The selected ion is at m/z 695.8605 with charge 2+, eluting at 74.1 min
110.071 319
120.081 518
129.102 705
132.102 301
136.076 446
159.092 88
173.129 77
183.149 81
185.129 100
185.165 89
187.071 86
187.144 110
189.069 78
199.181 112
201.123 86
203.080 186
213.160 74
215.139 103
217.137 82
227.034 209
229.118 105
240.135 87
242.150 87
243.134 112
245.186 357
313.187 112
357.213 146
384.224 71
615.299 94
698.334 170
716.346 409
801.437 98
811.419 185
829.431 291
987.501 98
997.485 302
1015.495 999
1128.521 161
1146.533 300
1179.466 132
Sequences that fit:
1) KEVEETIEGMLL - 99%
Elemental formula: C60H103N13O22S
Calculated mass: 1389.7061 Da
Matched intensity: 57%
Protein: Breast carcinoma-amplified sequence 4 (BCAS4, Q8TDM0)
Protein positions: 62-73
Peaks accounted for: 1015.50 b9; 716.35 b6; 245.19 y2; 997.49 b9-H2O; 132.10 y1; 1146.53 b10; 829.43 b7; 811.42 b7-H2O; 698.33 b6-H2O; 1128.52 b10-H2O; 357.21 b3; 243.13 int. IE; 187.14 int. TI-CO; 229.12 int. EV; 215.14 int. TI; 987.50 a9; 801.44 a7; 615.30 b5; 240.14 b2-H2O; 201.12 int. EV-CO; 187.07 int. EG; 189.07 int. GM

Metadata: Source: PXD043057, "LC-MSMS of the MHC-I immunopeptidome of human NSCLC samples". Sample origin: Homo sapiens. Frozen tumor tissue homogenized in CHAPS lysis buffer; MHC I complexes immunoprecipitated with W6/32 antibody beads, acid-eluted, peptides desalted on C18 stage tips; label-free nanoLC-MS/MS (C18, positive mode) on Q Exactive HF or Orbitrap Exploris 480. Sample details: material: lung tumor tissue; clinical group: non-small cell lung carcinoma; extract: MHC class I immunoprecipitation (W6/32), eluted peptides. No protease digestion was performed before the peptides were measured.